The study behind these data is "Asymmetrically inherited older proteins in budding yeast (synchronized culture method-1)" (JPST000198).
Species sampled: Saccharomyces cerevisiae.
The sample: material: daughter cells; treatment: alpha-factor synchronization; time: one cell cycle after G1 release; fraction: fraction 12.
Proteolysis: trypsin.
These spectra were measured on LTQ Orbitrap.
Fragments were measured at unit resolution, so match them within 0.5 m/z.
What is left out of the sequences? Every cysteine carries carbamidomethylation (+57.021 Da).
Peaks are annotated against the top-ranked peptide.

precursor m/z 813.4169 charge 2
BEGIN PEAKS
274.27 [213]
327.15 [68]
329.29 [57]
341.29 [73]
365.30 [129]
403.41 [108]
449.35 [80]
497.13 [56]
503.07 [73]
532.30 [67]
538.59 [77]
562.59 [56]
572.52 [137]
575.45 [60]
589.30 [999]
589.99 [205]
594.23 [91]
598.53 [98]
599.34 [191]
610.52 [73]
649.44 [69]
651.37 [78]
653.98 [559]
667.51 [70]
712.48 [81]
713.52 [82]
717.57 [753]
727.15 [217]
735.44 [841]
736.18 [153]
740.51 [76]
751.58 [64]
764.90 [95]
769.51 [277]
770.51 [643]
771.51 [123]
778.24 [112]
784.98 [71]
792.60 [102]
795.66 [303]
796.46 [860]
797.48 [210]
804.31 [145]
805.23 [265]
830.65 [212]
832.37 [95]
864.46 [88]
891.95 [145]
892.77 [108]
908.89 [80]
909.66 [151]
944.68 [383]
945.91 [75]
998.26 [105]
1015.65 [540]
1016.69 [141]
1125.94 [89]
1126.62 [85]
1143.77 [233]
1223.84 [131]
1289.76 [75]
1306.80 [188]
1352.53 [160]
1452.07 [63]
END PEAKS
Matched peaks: 274.27 -> y2 +VR, 403.41 -> y3 +E, 532.30 -> y4 +E, 589.30 -> y5 +G, 717.57 -> y6 +K, 830.65 -> y7 +I, 944.68 -> y8 +N, 1015.65 -> y9 +A, 1143.77 -> y10 +Q, 572.52 -> y10(2+), 1306.80 -> y11 +Y, 653.98 -> y11(2+), 735.44 -> y12(2+) +Y, 784.98 -> y13(2+) +V, 796.46 -> b7, 909.66 -> b8 +I, 1223.84 -> b11 +KGE, 1126.62 -> y10-NH3, 1289.76 -> y11-NH3, 594.23 -> b5-NH3, 797.48 -> b7 isotope, 1016.69 -> y9 isotope
Putative peptide: GVYYQANIKGEEVR (confidence 0.99)
Mods: none; Molecular formula: C72H112N20O23; Calculated monoisotopic mass: 1624.8209 Da; Mass error: -1.0 ppm; Intensity explained: 57%; Cleavages seen: 12 of 13; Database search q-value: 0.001; Order taken from the database: V13-R14